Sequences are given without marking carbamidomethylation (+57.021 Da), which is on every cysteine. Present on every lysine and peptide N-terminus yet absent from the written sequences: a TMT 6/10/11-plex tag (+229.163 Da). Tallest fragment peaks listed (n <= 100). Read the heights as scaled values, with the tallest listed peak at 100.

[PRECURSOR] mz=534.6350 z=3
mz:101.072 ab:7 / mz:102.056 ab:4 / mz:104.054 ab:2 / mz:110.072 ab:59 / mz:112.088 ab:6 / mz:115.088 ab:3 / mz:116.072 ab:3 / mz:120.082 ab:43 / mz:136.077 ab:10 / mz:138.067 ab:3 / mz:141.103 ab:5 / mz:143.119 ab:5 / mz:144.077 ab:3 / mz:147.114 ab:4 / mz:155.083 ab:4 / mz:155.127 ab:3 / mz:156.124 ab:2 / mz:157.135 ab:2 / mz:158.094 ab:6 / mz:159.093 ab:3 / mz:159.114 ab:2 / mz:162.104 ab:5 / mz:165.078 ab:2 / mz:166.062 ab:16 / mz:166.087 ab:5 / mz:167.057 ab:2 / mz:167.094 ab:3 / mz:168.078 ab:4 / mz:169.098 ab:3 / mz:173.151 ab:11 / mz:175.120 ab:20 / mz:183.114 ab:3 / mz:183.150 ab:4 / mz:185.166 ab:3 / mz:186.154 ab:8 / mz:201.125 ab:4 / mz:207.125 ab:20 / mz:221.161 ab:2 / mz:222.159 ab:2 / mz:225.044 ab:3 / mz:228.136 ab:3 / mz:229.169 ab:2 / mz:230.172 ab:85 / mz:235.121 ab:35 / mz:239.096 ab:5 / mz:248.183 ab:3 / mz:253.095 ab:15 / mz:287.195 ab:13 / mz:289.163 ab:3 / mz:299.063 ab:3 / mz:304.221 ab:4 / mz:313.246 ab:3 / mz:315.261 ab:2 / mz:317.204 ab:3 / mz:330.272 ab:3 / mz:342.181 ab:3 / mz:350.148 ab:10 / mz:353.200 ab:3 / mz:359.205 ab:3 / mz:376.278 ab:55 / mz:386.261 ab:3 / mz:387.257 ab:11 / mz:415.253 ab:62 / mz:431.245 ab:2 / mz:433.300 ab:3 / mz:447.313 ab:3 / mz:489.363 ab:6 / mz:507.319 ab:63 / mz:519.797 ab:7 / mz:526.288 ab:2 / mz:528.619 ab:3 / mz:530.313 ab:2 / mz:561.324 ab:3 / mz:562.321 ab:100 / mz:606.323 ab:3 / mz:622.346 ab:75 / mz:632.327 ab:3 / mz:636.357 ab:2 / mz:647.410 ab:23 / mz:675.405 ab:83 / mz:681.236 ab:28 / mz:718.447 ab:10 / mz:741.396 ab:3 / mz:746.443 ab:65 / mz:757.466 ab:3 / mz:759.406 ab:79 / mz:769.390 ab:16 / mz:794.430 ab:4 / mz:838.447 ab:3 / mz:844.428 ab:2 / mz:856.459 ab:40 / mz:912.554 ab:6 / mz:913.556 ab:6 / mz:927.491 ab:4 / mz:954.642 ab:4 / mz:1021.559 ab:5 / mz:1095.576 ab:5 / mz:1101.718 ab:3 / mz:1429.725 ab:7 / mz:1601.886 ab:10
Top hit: GQFLAPHDMK - 99%
Backbone bonds with an ion: 9 of 9
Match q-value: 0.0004
Organism: Cupriavidus necator
Residues the ladder does not order: none
Matched peaks:
b3: 562.321
intact tag: 230.172
b4: 675.405
y4: 759.406
y3: 622.346
b5: 746.443
y2: 507.319
b2: 415.253
immonium H: 110.072
y1: 376.278
immonium F: 120.082
y5: 856.459
internal-PH: 235.121
a4: 647.410
internal-PH-28: 207.125
internal-HD: 253.095
b1: 287.195
a2: 387.257
a5: 718.447
p: 1601.886
internal-PHD: 350.148
immonium Q: 101.072
internal-AP-28: 141.103
b8: 1095.576
y6: 927.491
y5-18: 838.447
y4-18: 741.396
internal-AP: 169.098
immonium M: 104.054

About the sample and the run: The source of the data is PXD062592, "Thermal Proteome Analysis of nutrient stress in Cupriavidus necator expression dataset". The sample comes from Cupriavidus necator H16. Conditions of this sample: strain: H16; material: cells. Protein cleavage by trypsin. What were the spectra measured on? Q Exactive. Multiply charged fragments may be listed at their singly charged m/z, since the data were charge-deconvoluted.